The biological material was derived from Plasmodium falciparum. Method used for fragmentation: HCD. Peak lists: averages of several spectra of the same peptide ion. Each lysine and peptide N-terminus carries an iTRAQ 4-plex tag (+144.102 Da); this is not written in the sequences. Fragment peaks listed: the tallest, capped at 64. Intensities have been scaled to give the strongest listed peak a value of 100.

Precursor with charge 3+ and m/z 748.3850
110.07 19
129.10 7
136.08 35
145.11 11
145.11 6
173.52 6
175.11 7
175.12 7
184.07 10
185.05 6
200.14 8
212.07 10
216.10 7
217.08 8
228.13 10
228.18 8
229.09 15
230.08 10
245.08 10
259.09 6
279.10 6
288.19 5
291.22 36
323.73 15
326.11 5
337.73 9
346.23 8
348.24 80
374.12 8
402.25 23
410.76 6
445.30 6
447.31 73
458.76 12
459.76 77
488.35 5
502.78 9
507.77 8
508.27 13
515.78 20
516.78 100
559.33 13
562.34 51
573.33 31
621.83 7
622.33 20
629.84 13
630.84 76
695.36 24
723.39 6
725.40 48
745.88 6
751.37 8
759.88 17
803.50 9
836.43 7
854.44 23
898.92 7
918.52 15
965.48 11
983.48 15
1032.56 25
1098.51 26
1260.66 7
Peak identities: 136.08 [immonium Y], 145.11 [cleaved tag], 200.14 [int. NL-CO], 217.08 [int. ED-CO], 228.13 [int. NL], 230.08 [int. DN], 245.08 [int. ED], 259.09 [int. EE], 279.10 [int. YD], 288.19 [b(3)²⁺], 291.22 [y(1)], 337.73 [b(4)²⁺], 348.24 [y(2)], 374.12 [int. DEE], 402.25 [b(5)²⁺], 447.31 [y(3)], 459.76 [b(6)²⁺], 488.35 [b(2)], 507.77 [b(7)-H2O²⁺], 508.27 [b(7)-NH3²⁺], 516.78 [b(7)²⁺], 562.34 [y(4)], 573.33 [b(8)²⁺], 621.83 [b(9)-H2O²⁺], 622.33 [b(9)-NH3²⁺], 630.84 [b(9)²⁺], 695.36 [b(10)²⁺], 725.40 [y(5)], 751.37 [b(11)-NH3²⁺], 759.88 [b(11)²⁺], 803.50 [b(5)], 836.43 [y(6)-H2O], 854.44 [y(6)], 918.52 [b(6)], 965.48 [y(7)-H2O], 983.48 [y(7)], 1032.56 [b(7)], 1098.51 [y(8)]
First choice: AKSVEDNLDEEYDVGK 99%
PTMs: only the fixed ones
Molecular formula: C88[13C]9H155N22[15N]3O35
Calculated monoisotopic mass: 2242.1330 Da
Explained intensity: 80%
Cleavages seen: 14 of 15